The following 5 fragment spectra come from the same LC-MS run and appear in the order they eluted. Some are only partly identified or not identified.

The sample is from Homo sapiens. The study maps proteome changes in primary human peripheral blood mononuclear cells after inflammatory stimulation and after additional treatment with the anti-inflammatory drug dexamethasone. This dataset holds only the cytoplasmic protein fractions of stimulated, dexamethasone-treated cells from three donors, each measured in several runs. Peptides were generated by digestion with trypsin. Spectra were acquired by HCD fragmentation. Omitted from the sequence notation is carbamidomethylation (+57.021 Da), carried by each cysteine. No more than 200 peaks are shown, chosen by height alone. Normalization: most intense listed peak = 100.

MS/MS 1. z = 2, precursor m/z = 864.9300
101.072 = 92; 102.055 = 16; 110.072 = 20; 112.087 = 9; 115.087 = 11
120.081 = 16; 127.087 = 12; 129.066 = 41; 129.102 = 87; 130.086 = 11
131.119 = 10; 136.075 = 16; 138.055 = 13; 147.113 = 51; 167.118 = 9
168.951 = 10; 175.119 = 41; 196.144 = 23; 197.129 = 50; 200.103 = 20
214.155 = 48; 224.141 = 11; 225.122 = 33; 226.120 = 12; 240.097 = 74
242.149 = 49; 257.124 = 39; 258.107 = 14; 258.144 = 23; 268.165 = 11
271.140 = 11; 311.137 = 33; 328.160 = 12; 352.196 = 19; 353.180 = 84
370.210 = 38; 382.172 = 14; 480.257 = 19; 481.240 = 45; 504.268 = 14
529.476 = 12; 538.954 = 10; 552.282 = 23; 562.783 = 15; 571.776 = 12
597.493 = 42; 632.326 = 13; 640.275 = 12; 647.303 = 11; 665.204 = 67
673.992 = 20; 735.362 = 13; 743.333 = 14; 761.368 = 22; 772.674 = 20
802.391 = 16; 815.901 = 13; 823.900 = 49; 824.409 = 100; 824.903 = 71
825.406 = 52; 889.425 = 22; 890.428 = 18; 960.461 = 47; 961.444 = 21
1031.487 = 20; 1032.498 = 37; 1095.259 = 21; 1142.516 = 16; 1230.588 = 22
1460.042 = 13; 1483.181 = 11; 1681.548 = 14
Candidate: QLQQAQAAGAEQEVEK picked at isotope +1
Estimated probability: 90%
Competing matches: none close
Peak annotations: y1 at 147.113, y4 at 504.268, y5 at 632.326, y6 at 761.368, y8 at 889.425, y9 at 960.461, y10 at 1031.487, y12 at 1230.588, b2 at 242.149, b3 at 370.210, y1-18 at 129.102, y1-17 at 130.086, y2-18 at 258.144, y11-17 at 1142.516, y11-17(2+) at 571.776, b2-18 at 224.141, b2-17 at 225.122, b3-18 at 352.196, b3-17 at 353.180, b4-18 at 480.257, b4-17 at 481.240, b5-17 at 552.282, a1 at 101.072, a2 at 214.155, AAG internal at 200.103, GAE-18 internal at 240.097, GAE internal at 258.107, AQA internal at 271.140, QQA internal at 328.160, Imm-E at 102.055, y8 isotope at 890.428, y10 isotope at 1032.498

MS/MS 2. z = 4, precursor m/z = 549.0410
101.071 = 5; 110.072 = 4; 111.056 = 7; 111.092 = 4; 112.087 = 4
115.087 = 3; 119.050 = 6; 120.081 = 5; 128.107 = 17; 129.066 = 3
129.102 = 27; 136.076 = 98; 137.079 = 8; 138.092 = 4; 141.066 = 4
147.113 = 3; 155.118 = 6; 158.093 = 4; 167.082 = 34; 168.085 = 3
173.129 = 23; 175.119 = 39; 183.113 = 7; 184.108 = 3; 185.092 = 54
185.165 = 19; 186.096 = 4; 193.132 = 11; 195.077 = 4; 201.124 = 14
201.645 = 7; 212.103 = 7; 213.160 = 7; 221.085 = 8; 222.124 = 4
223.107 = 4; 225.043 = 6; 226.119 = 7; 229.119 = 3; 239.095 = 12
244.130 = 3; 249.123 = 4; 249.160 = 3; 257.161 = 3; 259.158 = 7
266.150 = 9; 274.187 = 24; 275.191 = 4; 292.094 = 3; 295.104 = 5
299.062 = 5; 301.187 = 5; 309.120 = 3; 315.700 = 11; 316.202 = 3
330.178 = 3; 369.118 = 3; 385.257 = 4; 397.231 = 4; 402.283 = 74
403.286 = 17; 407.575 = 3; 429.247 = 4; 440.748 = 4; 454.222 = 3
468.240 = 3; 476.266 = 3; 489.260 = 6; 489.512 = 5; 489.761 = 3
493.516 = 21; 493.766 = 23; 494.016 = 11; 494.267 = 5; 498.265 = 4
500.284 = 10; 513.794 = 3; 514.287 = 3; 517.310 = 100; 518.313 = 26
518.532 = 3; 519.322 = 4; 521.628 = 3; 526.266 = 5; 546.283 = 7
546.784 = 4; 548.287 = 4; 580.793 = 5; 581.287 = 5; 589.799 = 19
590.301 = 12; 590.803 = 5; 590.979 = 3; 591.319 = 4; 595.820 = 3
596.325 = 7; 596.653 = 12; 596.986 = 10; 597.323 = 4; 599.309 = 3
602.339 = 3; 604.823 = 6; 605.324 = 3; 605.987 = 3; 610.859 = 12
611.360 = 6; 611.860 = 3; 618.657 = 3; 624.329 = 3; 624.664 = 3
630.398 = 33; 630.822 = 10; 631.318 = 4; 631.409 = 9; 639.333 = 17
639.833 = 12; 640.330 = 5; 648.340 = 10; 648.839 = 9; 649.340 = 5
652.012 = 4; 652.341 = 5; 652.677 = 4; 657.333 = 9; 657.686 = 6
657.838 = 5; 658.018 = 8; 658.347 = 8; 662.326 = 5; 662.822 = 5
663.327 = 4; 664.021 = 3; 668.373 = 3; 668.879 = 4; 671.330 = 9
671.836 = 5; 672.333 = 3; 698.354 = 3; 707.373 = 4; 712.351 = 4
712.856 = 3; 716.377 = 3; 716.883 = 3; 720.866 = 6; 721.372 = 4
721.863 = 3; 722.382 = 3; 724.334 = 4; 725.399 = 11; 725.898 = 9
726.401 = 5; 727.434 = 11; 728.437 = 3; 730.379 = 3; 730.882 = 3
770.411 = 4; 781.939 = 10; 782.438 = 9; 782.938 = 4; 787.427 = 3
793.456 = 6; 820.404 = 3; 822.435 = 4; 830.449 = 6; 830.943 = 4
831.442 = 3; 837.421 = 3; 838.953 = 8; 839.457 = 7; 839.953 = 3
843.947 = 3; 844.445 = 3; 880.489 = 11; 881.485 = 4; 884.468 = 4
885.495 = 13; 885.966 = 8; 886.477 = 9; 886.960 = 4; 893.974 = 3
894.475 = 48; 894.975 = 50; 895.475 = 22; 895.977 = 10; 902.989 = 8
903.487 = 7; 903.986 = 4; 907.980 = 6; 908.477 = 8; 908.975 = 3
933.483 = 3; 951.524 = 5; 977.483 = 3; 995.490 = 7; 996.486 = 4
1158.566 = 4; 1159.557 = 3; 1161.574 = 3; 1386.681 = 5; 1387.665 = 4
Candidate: (carb)-LTMQNLNDRLASYLDKVR
Estimated probability: 80%
Competing matches: (carb)-ITMQNLNDRLASYLDKVR (prob. 15%)
Peak annotations for the first candidate: y1 at 175.119, y2 at 274.187, y3 at 402.283, y3(2+) at 201.645, y4 at 517.310, y4(2+) at 259.158, y5 at 630.398, y5(2+) at 315.700, y6 at 793.456, y6(2+) at 397.231, y7 at 880.489, y7(2+) at 440.748, y8 at 951.524, y8(2+) at 476.266, y10(2+) at 610.859, y10(3+) at 407.575, y11(2+) at 668.373, y12(2+) at 725.399, y13(2+) at 781.939, y13(3+) at 521.628, y14(2+) at 838.953, y15(2+) at 902.989, b11(2+) at 657.333, y1-17 at 158.093, y2-17 at 257.161, y3-17 at 385.257, y3-17(2+) at 193.132, y4-17 at 500.284, y14-17(2+) at 830.449, y15-18(2+) at 893.974, y15-17(2+) at 894.475, a1 at 129.102, LD-28 internal at 201.124, LD internal at 229.119, DK internal at 244.130, Imm-Q at 101.071, Imm-R-17 at 112.087, Imm-Y at 136.076, Imm-Y isotope at 137.079, y2 isotope at 275.191, y5(2+) isotope at 316.202, y3 isotope at 403.286, y4 isotope at 518.313, y10(2+) isotope at 611.360, y10(2+) 2nd isotope at 611.860, b11(2+) isotope at 657.838, y11(2+) isotope at 668.879, y12(2+) isotope at 725.898, y12(2+) 2nd isotope at 726.401, y13(2+) isotope at 782.438, y13(2+) 2nd isotope at 782.938, y14-17(2+) isotope at 830.943, y14-17(2+) 2nd isotope at 831.442, y14(2+) isotope at 839.457, y14(2+) 2nd isotope at 839.953, y7 isotope at 881.485, y15-17(2+) isotope at 894.975, y15-17(2+) 2nd isotope at 895.475, y15-17(2+) 3rd isotope at 895.977, y15(2+) isotope at 903.487, y15(2+) 2nd isotope at 903.986

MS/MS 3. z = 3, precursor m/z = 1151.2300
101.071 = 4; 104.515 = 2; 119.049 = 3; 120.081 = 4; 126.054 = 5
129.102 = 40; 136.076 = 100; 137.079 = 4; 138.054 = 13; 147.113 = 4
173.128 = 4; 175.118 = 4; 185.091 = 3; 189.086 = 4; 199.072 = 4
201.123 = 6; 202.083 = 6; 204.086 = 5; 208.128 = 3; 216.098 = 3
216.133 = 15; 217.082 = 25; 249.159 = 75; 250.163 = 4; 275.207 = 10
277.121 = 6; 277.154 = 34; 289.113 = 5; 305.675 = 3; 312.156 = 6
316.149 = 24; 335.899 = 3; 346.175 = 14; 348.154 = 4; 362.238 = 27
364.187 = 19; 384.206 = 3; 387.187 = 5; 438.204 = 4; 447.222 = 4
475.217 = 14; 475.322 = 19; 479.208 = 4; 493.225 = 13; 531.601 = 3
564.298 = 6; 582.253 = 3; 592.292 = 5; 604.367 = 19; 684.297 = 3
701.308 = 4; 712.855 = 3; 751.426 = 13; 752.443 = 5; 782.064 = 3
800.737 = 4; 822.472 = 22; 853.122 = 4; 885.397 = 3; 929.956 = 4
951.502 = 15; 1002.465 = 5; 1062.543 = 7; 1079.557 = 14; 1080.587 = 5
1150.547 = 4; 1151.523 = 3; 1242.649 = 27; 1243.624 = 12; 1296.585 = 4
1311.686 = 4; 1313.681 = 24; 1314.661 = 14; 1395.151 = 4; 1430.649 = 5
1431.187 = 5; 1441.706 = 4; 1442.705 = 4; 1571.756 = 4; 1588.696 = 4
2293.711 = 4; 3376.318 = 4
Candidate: YLSEVASGDNKQTTVSNSQQAYQEAFEISKK picked at isotope +1
Estimated probability: 60%
Competing matches: YLSEVASGDNKQTTVSNSQQ(deam)AYQEAFEISKK (prob. 15%); YLSEVASGDNKQTTVSN(deam)SQQAYQEAFEISKK (prob. 5%); YLSEVASGDNKQTTVSNSQQAYQ(deam)EAFEISKK (prob. 5%); anything else (prob. 15%)
Peak annotations for the first candidate: y1 at 147.113, y2 at 275.207, y3 at 362.238, y4 at 475.322, y5 at 604.367, y6 at 751.426, y7 at 822.472, y8 at 951.502, y9 at 1079.557, y10 at 1242.649, y11 at 1313.681, y12 at 1441.706, b2 at 277.154, b3 at 364.187, b4 at 493.225, b5 at 592.292, y1-18 at 129.102, y9-17 at 1062.543, y12-17(2+) at 712.855, b3-18 at 346.175, b4-18 at 475.217, a2 at 249.159, a5 at 564.298, LS-28 internal at 173.128, SE-28 internal at 189.086, SE-18 internal at 199.072, LS internal at 201.123, SN internal at 202.083, SQ internal at 216.098, SK internal at 216.133, SE internal at 217.082, SNS internal at 289.113, SEV internal at 316.149, EAF internal at 348.154, SEVA internal at 387.187, Imm-Q at 101.071, Imm-F at 120.081, Imm-Y at 136.076, Imm-Y isotope at 137.079, a2 isotope at 250.163, y12 isotope at 1442.705

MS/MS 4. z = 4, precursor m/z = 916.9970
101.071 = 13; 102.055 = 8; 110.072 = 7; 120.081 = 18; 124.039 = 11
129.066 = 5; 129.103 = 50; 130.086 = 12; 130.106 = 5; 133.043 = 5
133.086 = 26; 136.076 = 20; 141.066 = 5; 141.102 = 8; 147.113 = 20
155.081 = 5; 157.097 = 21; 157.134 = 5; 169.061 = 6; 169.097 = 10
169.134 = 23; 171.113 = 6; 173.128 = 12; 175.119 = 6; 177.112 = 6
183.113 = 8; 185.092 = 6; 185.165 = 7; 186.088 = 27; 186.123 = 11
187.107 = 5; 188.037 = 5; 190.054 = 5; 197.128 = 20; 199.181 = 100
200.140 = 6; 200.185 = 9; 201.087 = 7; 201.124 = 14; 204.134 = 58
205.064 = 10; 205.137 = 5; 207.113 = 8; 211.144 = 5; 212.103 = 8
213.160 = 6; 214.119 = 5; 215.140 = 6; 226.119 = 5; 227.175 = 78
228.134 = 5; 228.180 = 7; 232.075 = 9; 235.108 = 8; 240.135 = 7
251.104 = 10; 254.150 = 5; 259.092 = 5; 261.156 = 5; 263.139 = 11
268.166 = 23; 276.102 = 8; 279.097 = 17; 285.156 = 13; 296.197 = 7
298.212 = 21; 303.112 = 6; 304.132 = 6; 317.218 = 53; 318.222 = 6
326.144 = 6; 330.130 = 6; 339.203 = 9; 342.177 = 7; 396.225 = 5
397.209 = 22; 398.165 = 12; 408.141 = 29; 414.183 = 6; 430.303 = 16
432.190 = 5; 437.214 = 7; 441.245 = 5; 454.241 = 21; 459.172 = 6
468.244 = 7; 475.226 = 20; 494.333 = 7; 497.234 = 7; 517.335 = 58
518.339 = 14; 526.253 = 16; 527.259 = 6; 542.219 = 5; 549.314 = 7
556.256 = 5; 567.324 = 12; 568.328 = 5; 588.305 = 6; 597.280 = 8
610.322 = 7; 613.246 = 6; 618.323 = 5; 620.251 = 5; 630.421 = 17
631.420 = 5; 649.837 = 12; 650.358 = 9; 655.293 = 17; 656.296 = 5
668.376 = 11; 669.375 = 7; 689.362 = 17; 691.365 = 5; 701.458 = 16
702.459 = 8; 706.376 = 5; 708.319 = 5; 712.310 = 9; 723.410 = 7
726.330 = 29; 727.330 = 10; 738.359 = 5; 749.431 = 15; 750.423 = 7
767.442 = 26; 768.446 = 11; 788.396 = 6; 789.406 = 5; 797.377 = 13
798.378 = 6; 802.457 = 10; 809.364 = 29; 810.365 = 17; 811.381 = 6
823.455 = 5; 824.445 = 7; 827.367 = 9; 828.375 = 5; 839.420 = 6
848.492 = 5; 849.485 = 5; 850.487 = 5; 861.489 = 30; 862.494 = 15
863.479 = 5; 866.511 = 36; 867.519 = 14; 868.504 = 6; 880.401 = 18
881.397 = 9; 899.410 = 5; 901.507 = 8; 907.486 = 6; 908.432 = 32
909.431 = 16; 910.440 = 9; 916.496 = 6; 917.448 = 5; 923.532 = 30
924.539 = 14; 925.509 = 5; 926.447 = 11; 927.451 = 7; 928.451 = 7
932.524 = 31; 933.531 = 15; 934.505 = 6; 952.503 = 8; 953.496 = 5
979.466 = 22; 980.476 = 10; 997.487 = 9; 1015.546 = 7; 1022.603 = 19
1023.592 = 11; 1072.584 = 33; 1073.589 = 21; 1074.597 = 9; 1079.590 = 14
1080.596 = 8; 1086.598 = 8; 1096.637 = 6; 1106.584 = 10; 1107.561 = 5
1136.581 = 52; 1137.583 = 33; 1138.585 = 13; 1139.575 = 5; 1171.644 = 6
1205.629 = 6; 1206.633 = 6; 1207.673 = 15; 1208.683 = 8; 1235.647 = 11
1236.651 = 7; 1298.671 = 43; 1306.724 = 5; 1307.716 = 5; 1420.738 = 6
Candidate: LIAPVAEEEATVPNNKITVVGVGQVGM(ox)ACAISILGK
Estimated probability: 90%
Competing matches: none close
Peak annotations: y1 at 147.113, y2 at 204.134, y3 at 317.218, y4 at 430.303, y5 at 517.335, y6 at 630.421, y7 at 701.458, y8 at 861.489, y9 at 932.524, y11 at 1136.581, y12 at 1235.647, y12(2+) at 618.323, y14 at 1420.738, b2 at 227.175, b3 at 298.212, b5 at 494.333, b8 at 823.455, b9 at 952.503, y1-18 at 129.103, y1-17 at 130.086, y2-18 at 186.123, y2-17 at 187.107, y11-64 at 1072.584, y12-64 at 1171.644, b11-18 at 1106.584, a2 at 199.181, GVG internal at 214.119, APV internal at 268.166, GM(ox)A internal at 276.102, VGQ internal at 285.156, ACA internal at 303.112, VGM(ox) internal at 304.132, PNN internal at 326.144, AEE internal at 330.130, APVA internal at 339.203, GVGQ internal at 342.177, PVAE internal at 397.209, QVGM(ox) internal at 432.190, PNNK internal at 454.241, AEEE internal at 459.172, PVAEE internal at 526.253, PNNKI internal at 567.324, PVAEEE internal at 655.293, PNNKIT internal at 668.376, Imm-Q at 101.071, Imm-E at 102.055, Imm-C(cam) at 133.043, y1-18 isotope at 130.106, a2 isotope at 200.185, y2 isotope at 205.137, b2 isotope at 228.180, y3 isotope at 318.222, y5 isotope at 518.339, PVAEE internal isotope at 527.259, PNNKI internal isotope at 568.328, y6 isotope at 631.420, PVAEEE internal isotope at 656.296, PNNKIT internal isotope at 669.375, y7 isotope at 702.459, y8 isotope at 862.494, y9 isotope at 933.531, y11-64 isotope at 1073.589, y11-64 2nd isotope at 1074.597, y11 isotope at 1137.583, y11 2nd isotope at 1138.585, y12 isotope at 1236.651

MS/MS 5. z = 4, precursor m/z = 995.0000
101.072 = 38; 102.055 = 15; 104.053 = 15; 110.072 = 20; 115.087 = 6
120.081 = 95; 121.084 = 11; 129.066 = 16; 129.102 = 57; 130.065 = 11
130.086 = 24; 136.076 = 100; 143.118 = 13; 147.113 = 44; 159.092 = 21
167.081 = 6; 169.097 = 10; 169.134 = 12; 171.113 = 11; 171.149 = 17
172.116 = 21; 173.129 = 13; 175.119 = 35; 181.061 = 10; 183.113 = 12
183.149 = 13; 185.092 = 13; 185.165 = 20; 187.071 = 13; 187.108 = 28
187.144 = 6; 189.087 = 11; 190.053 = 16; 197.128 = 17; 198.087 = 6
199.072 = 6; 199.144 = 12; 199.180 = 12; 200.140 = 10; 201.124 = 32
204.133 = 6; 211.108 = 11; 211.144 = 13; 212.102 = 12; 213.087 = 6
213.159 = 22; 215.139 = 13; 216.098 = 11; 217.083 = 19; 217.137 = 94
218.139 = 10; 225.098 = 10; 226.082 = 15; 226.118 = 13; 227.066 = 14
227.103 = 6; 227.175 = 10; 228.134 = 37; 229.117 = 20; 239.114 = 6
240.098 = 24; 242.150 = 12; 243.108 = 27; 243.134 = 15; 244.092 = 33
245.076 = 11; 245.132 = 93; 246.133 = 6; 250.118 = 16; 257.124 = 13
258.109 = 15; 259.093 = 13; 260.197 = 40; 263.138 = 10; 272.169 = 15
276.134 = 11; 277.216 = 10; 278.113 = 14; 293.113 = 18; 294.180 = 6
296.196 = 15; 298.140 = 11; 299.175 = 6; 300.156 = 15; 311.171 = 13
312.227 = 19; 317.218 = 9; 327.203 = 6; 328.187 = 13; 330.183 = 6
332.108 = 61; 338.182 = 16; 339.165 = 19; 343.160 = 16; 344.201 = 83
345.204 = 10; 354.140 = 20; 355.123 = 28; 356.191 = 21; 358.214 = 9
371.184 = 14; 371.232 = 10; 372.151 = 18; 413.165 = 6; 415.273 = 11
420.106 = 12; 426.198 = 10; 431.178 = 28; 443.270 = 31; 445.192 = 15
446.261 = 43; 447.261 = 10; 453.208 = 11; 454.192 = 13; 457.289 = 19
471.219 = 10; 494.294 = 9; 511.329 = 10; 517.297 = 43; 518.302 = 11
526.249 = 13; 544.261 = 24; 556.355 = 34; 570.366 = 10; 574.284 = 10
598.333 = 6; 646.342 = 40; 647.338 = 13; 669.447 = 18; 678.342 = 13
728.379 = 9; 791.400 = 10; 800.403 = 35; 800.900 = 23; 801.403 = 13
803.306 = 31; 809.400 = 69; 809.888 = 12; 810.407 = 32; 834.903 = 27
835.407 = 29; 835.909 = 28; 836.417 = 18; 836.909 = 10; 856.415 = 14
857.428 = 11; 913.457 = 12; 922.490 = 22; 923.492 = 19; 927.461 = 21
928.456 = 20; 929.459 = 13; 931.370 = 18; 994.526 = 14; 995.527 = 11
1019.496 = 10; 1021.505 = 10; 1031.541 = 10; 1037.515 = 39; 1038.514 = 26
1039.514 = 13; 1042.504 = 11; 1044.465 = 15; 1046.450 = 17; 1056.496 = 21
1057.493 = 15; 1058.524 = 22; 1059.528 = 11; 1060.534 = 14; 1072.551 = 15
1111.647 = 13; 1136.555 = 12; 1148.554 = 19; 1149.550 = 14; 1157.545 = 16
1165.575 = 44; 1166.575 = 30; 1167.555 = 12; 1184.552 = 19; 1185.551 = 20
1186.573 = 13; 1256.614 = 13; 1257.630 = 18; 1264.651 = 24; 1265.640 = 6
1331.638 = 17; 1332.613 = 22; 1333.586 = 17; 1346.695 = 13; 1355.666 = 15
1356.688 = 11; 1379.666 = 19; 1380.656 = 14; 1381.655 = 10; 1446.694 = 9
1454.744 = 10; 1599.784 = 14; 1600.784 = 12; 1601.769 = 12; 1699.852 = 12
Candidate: MLVVLLQGTREEDDVVSEDLVQQDVQDLYEAGELK picked at isotope +1
Estimated probability: 90%
Competing matches: none close
Peak annotations: y1 at 147.113, y2 at 260.197, y4 at 446.261, y5 at 517.297, y6 at 646.342, y7 at 809.400, y8 at 922.490, y9 at 1037.515, y10 at 1165.575, y11 at 1264.651, y12 at 1379.666, b2 at 245.132, b3 at 344.201, b4 at 443.270, b5 at 556.355, b6 at 669.447, b14 at 1599.784, b14(2+) at 800.403, b24(2+) at 1356.688, y1-18 at 129.102, y1-17 at 130.086, y3-18 at 371.232, y7-18 at 791.400, y9-18 at 1019.496, y10-17 at 1148.554, y10-18(2+) at 574.284, y14-17(2+) at 809.888, a2 at 217.137, a4 at 415.273, EAG-18 internal at 240.098, EAG internal at 258.109, GEL internal at 300.156, LVV internal at 312.227, DLV internal at 328.187, SED internal at 332.108, QDV internal at 343.160, VQQ internal at 356.191, QQD internal at 372.151, VSED internal at 431.178, SEDL internal at 445.192, VQQD internal at 471.219, Imm-Q at 101.072, Imm-E at 102.055, Imm-M at 104.053, Imm-Y at 136.076, a2 isotope at 218.139, b2 isotope at 246.133, b3 isotope at 345.204, y4 isotope at 447.261, y5 isotope at 518.302, b14(2+) isotope at 800.900, b14(2+) 2nd isotope at 801.403, y7 isotope at 810.407, y8 isotope at 923.492, y9 isotope at 1038.514, y9 2nd isotope at 1039.514, y10-17 isotope at 1149.550, y10 isotope at 1166.575, b14 isotope at 1600.784